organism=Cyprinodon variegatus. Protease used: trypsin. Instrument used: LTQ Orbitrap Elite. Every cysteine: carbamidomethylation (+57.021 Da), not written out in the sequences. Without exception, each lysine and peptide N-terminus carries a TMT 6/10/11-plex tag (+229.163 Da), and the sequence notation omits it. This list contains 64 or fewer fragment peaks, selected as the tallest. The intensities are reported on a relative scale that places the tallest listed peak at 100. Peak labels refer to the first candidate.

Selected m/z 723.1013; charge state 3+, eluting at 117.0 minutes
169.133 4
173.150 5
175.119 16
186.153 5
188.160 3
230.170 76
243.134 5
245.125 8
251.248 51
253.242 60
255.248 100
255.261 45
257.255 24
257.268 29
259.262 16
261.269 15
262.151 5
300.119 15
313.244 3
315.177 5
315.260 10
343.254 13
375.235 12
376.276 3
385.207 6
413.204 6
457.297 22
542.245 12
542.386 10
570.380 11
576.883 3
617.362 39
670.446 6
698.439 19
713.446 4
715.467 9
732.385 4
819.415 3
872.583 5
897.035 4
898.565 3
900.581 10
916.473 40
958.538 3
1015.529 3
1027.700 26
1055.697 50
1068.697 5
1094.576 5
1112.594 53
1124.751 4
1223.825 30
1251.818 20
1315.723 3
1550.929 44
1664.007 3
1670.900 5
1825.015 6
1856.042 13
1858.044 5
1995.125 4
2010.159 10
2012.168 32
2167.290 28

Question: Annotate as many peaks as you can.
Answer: 230.170 (intact tag), 1112.594 (y10), 1055.697 (b5), 1550.929 (b10), 916.473 (y8), 617.362 (y5), 1223.825 (a7), 2167.290 (precursor), 1027.700 (a5), 457.297 (b2), 1251.818 (b7), 698.439 (b4), 175.119 (y1), 300.119 (int PSD), 343.254 (b1), 375.235 (y3), 542.245 (int PSDIE), 570.380 (b3), 315.260 (a1), 542.386 (a3), 245.125 (y2-NH3), 670.446 (a4), 413.204 (int PSDI), 262.151 (y2), 1094.576 (y10-H2O), 732.385 (y6), 713.446 (int NLQK), 897.035 (b12^2), 819.415 (y7), 1664.007 (b11), 576.883 (b6^2)

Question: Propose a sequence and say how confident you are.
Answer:
1. LNLQKPVPSDIEISR (near certain, 99%)

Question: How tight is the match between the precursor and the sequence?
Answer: Calc. m/z 723.0999, error +2.0 ppm.